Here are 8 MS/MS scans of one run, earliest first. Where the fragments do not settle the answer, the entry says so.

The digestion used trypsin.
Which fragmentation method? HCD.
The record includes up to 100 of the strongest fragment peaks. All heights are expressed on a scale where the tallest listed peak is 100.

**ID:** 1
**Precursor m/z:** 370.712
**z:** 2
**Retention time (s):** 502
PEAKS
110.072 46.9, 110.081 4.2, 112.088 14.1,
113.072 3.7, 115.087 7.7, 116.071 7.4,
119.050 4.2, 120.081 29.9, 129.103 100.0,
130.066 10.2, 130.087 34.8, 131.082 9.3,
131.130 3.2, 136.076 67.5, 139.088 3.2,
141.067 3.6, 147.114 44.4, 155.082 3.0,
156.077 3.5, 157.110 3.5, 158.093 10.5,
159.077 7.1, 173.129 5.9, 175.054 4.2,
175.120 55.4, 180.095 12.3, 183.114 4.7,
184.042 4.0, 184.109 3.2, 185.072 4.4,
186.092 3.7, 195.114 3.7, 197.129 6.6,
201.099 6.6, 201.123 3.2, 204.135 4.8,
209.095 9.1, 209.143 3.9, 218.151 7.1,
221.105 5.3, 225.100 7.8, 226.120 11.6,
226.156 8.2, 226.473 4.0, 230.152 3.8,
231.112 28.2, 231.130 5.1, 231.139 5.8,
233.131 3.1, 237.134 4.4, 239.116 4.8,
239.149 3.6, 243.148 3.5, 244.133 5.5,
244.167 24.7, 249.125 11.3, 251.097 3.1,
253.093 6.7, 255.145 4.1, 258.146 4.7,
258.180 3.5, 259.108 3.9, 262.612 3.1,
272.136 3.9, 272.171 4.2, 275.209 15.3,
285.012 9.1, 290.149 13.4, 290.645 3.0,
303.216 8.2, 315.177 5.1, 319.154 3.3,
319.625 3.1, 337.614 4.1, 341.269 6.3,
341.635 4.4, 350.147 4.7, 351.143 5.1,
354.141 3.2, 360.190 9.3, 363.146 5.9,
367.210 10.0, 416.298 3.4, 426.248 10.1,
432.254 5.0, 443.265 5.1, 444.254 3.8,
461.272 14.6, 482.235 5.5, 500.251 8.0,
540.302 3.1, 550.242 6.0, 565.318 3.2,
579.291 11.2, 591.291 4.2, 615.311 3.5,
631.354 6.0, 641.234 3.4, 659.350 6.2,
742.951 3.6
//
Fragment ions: nothing assigned
Potential peptides: none found

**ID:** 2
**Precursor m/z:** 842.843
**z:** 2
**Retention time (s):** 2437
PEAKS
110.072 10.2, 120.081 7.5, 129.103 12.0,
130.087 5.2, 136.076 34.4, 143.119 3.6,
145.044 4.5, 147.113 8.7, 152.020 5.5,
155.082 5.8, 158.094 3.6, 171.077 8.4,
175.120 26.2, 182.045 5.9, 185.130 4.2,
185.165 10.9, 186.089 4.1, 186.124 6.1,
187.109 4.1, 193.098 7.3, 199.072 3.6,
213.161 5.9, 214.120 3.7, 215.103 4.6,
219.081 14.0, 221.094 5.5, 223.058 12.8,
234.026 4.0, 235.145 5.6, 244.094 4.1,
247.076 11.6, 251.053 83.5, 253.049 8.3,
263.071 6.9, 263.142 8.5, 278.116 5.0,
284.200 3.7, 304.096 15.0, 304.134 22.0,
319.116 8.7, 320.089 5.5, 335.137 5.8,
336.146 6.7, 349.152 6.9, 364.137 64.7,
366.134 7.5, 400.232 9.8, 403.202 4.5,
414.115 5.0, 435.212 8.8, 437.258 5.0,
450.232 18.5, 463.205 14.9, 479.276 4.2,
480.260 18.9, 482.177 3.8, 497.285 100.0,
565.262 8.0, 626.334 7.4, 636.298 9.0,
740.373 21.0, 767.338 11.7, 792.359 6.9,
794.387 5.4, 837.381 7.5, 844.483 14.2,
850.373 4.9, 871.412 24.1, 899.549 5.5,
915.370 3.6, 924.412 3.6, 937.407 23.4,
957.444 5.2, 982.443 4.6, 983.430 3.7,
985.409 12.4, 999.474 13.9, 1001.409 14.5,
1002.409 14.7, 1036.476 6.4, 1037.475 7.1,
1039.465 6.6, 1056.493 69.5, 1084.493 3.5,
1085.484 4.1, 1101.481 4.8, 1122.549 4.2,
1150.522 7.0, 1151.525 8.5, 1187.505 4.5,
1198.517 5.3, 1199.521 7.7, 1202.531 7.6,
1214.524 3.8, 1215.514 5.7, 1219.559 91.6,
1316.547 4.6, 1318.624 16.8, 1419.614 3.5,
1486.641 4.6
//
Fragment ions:
y1 +K 147.113
y6 837.381
y7 +S 924.412
b2 +VD 215.103
y1-H2O 129.103
y1-NH3 130.087
a2 187.109
immonium Y 136.076
Potential peptides:
#1 VDENGDMSPYWDEK | very low, 35%
#2 other | medium, 65%
Likely co-fragmented peptide: VPGLEDDYGQEAAYR/2 at m/z 841.89, with y1 175.120, y4 480.260, y8 957.444, y11 1316.547, y13 1486.641

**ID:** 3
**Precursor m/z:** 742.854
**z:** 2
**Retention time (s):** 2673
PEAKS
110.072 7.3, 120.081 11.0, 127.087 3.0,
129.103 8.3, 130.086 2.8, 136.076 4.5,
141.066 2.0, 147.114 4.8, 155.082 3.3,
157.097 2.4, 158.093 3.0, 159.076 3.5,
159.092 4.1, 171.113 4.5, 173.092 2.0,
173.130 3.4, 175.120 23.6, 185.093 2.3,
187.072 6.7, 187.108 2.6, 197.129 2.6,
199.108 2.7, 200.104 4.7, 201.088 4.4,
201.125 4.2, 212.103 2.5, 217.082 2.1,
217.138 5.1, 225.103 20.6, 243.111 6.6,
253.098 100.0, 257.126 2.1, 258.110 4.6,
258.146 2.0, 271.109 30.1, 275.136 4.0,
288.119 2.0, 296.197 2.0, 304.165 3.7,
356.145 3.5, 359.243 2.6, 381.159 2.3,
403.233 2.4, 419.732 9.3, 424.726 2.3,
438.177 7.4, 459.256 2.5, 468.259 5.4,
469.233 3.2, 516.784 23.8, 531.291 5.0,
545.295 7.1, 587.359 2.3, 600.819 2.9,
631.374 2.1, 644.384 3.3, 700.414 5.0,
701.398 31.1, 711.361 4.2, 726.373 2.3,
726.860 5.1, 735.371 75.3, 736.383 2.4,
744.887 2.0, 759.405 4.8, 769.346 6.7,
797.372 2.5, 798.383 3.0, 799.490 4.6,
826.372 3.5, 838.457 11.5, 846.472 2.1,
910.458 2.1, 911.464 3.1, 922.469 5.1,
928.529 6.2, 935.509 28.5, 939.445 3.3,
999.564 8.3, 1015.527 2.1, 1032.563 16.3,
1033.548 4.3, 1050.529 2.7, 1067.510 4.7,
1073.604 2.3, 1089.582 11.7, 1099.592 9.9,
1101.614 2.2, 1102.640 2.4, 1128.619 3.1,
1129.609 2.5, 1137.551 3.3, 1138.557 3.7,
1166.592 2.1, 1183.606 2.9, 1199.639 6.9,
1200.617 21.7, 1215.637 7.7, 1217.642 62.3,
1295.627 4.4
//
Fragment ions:
y1 +R 175.120
y5 587.359
y7 +GD 759.405
y8 +Y 922.469
y9 +Q 1050.529
y10 +S 1137.551
b2 +EA 201.088
y1-NH3 158.093
a2 173.092
immonium F 120.081
immonium Y 136.076
y10 iso1 1138.557
Potential peptides:
#1 EAFSQYGDVIEAR | medium, 75%
#2 other | very low, 25%

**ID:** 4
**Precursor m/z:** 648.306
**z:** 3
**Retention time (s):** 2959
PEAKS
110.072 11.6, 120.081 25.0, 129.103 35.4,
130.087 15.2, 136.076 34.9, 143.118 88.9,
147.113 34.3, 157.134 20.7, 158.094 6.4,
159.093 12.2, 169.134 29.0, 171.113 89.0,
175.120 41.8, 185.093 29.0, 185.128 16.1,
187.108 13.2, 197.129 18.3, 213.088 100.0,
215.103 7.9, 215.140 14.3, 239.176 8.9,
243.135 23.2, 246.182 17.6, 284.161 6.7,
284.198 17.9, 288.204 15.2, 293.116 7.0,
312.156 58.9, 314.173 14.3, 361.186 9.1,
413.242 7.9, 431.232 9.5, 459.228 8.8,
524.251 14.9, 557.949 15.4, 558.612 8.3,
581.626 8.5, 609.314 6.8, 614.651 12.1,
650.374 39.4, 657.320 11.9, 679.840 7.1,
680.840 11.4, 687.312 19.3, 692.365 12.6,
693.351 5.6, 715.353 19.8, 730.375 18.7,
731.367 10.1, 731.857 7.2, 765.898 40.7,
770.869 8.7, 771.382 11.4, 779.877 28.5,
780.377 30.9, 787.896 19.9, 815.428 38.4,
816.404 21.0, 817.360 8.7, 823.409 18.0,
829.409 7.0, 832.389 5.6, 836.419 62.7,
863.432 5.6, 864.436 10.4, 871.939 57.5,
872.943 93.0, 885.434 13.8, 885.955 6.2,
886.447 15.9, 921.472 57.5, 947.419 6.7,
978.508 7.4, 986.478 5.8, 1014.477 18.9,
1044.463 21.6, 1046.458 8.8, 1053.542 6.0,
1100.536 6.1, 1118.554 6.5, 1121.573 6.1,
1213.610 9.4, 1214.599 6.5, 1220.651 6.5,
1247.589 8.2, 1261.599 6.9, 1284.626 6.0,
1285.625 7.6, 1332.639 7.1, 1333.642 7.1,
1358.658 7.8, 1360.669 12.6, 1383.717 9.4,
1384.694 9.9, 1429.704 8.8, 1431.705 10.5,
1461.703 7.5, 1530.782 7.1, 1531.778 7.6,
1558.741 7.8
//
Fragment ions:
y1 +R 175.120
y3 +GE 361.186
y4 +Y 524.251
y5 +Y 687.312
b5 657.320
b7 +LD 885.434
b8 +E 1014.477
y1-NH3 158.094
a8 986.478
immonium Y 136.076
Potential peptides:
#1 ERELELDELEYYGER | fairly high, 85%
#2 other | very low, 15%
Calculated mass: 1941.8956 Da
Stretches of unproven order: E1-E5, L6-D7, L9-E10, G13-E14

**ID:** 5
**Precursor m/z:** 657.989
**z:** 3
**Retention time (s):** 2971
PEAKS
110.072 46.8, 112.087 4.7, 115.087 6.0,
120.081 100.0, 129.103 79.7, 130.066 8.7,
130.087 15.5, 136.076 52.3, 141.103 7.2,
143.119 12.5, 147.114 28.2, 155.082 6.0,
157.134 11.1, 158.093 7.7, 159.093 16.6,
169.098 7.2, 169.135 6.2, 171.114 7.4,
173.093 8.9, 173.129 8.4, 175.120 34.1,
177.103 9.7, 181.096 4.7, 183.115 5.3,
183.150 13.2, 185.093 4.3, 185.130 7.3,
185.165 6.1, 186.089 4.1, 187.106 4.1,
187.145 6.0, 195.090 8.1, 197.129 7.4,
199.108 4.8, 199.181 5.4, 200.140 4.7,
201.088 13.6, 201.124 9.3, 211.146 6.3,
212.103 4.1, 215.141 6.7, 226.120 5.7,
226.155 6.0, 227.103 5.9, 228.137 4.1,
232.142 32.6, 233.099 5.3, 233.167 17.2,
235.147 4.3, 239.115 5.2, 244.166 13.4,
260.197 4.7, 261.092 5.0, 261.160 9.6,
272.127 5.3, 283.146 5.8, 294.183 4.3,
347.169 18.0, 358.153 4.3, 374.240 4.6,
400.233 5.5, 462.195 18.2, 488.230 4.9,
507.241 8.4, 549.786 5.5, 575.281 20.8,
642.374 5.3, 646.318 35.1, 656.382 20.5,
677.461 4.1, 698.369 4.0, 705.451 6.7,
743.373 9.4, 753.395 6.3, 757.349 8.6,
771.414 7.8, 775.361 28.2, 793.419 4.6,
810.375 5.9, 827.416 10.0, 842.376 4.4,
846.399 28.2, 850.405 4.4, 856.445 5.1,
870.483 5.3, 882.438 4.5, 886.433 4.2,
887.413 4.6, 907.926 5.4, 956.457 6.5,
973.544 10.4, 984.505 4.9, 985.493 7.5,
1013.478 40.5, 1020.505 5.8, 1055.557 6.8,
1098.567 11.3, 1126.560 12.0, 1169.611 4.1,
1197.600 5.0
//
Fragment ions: nothing assigned
Potential peptides: no peptide assigned

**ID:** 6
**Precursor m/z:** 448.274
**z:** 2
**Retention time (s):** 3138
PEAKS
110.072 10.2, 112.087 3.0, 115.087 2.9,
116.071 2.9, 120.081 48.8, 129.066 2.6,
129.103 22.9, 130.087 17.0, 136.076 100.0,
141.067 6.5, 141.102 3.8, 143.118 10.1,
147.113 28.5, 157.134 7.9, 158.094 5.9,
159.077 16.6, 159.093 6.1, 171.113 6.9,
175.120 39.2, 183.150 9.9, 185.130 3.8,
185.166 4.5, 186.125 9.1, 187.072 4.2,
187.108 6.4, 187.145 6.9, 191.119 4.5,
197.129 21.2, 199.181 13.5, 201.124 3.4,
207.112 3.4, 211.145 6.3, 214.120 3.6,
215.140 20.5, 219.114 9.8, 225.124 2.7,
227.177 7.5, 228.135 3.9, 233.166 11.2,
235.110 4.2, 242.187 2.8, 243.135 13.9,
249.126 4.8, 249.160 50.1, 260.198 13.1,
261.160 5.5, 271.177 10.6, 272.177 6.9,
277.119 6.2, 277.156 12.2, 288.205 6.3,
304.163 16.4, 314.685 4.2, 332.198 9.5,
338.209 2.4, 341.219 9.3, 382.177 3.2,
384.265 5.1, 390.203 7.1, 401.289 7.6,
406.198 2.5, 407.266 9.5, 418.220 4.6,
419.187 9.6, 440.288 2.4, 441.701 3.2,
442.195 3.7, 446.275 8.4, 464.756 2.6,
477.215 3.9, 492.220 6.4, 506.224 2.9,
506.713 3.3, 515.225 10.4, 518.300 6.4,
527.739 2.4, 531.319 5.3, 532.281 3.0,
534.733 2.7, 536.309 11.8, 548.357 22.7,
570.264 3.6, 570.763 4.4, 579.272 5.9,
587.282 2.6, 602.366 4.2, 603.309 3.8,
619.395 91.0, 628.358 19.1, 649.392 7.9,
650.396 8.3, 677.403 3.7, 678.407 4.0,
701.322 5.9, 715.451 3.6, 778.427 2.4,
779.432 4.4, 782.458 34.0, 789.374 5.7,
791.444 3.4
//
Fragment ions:
y1 +R 175.120
y2 +L 288.205
y3 +L 401.289
y4 +F 548.357
y5 +A 619.395
y6 +Y 782.458
b2 +LY 277.156
y1-NH3 158.094
y2-NH3 271.177
y3-NH3 384.265
y5-NH3 602.366
a2 249.160
int(AF-CO) 191.119
int(LL-CO) 199.181
int(YA-CO) 207.112
int(AF) 219.114
int(LL) 227.177
int(FL-CO) 233.166
int(YA) 235.110
int(FL) 261.160
int(AFL) 332.198
int(YAF) 382.177
immonium R-NH3 112.087
immonium F 120.081
immonium Y 136.076
Potential peptides:
#1 LYAFLLR | fairly high, 95%
Calculated mass: 894.5327 Da
Stretches of unproven order: none

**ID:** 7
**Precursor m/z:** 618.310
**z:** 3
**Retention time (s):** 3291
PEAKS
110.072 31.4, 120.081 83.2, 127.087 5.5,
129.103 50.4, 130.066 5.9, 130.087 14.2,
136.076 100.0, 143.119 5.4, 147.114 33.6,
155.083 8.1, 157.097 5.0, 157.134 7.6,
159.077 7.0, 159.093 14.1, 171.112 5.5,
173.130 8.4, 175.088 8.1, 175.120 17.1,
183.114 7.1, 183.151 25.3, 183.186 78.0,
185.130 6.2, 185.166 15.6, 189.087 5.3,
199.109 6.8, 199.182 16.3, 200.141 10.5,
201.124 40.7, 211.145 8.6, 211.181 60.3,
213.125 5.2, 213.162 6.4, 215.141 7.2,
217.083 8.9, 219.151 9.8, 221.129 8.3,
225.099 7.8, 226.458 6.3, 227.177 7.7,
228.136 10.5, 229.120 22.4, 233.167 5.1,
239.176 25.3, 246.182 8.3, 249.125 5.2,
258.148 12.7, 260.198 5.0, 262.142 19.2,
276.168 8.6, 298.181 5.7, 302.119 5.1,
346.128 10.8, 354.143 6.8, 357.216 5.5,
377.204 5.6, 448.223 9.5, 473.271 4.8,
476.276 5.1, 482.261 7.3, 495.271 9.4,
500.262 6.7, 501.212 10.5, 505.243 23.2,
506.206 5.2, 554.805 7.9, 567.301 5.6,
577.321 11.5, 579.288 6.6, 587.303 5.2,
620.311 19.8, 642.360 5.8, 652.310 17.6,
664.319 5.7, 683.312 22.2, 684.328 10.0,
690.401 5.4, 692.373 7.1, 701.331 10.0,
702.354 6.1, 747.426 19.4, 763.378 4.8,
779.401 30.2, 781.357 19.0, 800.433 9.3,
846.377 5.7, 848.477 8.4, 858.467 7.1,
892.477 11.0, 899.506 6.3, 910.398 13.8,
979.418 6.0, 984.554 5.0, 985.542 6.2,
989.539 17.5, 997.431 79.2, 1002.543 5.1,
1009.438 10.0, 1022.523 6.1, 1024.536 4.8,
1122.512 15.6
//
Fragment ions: nothing assigned
Potential peptides: unidentified

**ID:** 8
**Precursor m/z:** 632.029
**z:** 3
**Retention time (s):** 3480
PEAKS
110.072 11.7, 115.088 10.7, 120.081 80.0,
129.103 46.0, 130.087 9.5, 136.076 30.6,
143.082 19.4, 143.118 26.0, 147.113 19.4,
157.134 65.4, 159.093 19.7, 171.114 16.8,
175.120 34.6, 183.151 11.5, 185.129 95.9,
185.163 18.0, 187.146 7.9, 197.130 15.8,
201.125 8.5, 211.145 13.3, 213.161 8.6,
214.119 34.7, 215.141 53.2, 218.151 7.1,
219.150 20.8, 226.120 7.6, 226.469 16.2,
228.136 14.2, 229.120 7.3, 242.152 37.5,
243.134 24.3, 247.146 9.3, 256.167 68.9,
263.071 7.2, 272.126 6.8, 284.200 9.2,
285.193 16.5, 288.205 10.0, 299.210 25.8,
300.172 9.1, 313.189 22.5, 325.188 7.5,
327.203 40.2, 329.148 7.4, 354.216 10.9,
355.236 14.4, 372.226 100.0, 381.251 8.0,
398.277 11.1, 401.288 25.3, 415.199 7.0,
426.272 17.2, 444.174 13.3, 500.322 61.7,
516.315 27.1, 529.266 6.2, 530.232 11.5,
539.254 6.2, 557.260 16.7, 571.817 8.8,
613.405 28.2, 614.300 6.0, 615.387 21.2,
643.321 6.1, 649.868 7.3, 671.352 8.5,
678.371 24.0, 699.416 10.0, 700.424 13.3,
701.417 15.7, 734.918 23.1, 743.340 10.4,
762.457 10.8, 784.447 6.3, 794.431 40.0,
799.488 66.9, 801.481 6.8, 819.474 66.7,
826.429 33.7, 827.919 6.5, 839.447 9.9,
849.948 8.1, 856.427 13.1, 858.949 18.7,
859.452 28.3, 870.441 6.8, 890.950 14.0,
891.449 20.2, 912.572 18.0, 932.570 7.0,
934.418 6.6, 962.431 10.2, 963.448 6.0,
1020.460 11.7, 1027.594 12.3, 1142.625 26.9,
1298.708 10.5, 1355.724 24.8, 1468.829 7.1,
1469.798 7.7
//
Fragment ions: nothing assigned
Potential peptides: none found